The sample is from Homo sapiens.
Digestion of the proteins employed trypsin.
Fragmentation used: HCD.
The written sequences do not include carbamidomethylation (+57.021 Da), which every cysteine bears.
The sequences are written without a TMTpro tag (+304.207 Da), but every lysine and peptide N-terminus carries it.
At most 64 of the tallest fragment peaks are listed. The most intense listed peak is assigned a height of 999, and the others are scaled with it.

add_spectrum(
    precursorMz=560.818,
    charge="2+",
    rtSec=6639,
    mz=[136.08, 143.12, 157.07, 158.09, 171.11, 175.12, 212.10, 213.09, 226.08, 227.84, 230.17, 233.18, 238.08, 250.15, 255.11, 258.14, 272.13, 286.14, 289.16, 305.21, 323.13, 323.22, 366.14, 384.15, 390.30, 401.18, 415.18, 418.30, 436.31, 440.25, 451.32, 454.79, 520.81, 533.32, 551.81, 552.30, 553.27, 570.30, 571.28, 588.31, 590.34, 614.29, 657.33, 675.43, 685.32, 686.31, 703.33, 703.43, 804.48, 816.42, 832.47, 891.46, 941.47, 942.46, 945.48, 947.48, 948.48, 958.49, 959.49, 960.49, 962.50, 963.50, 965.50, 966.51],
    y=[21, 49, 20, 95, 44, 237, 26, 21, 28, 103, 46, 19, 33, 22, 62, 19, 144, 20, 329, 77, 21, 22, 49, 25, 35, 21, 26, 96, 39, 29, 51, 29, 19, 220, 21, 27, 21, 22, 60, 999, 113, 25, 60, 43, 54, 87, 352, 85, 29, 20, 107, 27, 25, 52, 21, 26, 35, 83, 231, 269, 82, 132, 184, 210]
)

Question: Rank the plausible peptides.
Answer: LN(+0.98)GLENR
Match confidence: 99%
Close rivals: none close

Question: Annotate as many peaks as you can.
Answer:
588.31,y_5
703.33,y_6
289.16,y_2
175.12,y_1
533.32,b_2
272.13,y_2-NH3
590.34,b_3
832.47,b_5
418.30,b_1
158.09,y_1-NH3
686.31,y_6-NH3
703.43,b_4
305.21,whole tag
571.28,y_5-NH3
685.32,y_6-H2O
143.12,int(GL-CO)
171.11,int(GL)
675.43,a_4
390.30,a_1
804.48,a_5
552.30,parent-NH3^2
415.18,int(N(+0.98)GLE)
570.30,y_5-H2O
551.81,parent-H2O^2
401.18,y_3-NH3
286.14,int(N(+0.98)GL)

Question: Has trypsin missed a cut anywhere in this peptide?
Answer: No missed cleavages.